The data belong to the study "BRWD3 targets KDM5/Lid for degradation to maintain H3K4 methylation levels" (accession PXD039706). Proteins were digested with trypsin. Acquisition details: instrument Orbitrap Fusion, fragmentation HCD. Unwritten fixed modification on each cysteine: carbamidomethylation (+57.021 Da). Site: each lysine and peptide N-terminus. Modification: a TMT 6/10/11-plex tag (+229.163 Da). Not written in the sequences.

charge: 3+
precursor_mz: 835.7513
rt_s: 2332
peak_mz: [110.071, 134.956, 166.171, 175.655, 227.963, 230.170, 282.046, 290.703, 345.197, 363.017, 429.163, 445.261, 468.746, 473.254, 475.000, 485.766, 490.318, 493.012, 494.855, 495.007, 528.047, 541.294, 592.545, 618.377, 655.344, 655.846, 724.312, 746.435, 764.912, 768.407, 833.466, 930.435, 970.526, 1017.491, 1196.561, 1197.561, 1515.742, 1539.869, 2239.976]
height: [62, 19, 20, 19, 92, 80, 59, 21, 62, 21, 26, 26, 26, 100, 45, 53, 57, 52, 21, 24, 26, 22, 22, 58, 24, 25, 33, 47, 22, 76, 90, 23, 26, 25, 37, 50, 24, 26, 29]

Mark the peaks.
473.254,b2
833.466,y6
230.170,tag ion
768.407,b5
345.197,b1
110.071,immonium H
618.377,y4
490.318,y3
485.766,y7(2+)
1197.561,b9 M+1
746.435,y5
1196.561,b9
429.163,PSED internal
970.526,y7
445.261,a2
655.846,y10(2+) M+1
655.344,y10(2+)

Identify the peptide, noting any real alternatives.
1) DQPPTPSEDPNQHSQQGGK	high, 99%

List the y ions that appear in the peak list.
y3, y4, y5, y6, y7 and y10.

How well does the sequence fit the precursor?
m/z calculated: 835.7505. Resulting error: +0.9 ppm.